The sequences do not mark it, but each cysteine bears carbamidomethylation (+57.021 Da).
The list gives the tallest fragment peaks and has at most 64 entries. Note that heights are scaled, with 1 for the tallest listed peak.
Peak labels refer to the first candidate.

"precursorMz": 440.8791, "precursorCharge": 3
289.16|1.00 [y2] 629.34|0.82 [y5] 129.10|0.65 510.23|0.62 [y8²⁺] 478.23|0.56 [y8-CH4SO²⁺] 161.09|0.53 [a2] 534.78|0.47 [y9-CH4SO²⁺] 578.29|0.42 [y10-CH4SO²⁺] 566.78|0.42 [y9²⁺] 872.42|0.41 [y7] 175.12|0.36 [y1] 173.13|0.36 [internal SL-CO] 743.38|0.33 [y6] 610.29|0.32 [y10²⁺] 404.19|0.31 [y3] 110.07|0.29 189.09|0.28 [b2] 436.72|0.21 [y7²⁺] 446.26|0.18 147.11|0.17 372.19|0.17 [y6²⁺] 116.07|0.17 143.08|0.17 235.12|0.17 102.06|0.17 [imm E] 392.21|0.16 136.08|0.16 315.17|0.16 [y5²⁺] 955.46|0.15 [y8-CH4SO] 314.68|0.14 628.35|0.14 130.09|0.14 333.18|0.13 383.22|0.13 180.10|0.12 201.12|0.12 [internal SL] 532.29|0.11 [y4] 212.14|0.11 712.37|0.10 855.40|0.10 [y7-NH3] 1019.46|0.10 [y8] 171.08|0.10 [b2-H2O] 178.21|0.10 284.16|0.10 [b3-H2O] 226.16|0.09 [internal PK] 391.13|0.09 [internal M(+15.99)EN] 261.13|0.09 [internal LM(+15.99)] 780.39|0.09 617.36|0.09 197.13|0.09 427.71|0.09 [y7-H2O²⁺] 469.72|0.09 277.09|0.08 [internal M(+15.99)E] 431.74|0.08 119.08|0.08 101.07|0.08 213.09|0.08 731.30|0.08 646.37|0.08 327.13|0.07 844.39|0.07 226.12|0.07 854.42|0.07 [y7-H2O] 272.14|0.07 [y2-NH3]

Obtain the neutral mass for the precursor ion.
Neutral mass = 3 × (m/z − 1.00728) = 1319.615 Da.

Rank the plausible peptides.
TSLM(+15.99)ENPKN(+0.98)NR
Confidence: probable, 95%
Competing matches: nothing close

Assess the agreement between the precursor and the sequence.
Calculated m/z 440.8786 implies an error of +1.1 ppm.

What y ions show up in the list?
y1, y2, y3, y4, y5, y6, y7, y8, y9 and y10.

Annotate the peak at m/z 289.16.
Ion: y2. m/z: 289.16. Corresponds to the last 2 residues (NR), charge 1+.